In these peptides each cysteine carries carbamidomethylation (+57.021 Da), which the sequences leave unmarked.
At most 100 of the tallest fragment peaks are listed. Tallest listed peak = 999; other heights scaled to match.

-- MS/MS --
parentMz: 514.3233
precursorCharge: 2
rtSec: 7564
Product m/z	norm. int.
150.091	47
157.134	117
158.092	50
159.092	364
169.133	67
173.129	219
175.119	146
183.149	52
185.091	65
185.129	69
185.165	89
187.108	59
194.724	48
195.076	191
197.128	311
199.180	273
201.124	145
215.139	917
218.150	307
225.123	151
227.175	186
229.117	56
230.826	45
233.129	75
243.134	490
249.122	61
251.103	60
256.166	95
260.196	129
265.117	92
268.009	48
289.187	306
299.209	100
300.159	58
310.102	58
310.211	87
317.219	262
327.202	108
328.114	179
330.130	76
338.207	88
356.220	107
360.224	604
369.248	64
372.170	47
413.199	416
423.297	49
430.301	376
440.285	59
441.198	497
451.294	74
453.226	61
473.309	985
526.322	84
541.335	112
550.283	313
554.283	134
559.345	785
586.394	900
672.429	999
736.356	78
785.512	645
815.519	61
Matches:
  ELIIELGLK [0.99]
Modifications: none
Error: -0.4 ppm
Matched intensity: 38%
Bond coverage: 6 of 8
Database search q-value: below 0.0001
Organism: Aquifex aeolicus
Order not fixed by the main ion series: E1-L2, L8-K9
Explained peaks: 215.139 a2, 225.123 b2-H2O, 243.134 b2, 260.196 y2, 299.209 y3-H2O, 317.219 y3, 338.207 b3-H2O, 356.220 b3, 430.301 y4, 451.294 b4-H2O, 541.335 y5-H2O, 559.345 y5, 672.429 y6, 785.512 y7

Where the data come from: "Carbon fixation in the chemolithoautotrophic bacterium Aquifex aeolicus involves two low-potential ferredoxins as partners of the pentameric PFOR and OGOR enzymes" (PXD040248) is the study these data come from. In terms of species, the sample is from Aquifex aeolicus. Sample details: strain: VF5; material: cells; medium: SME mineral medium with thiosulfate under H2/CO2; time: late exponential phase; extract: total protein extract (5% SDS), S-Trap digestion. The sample was digested using trypsin. Precursors were fragmented using HCD; instrument: Q Exactive.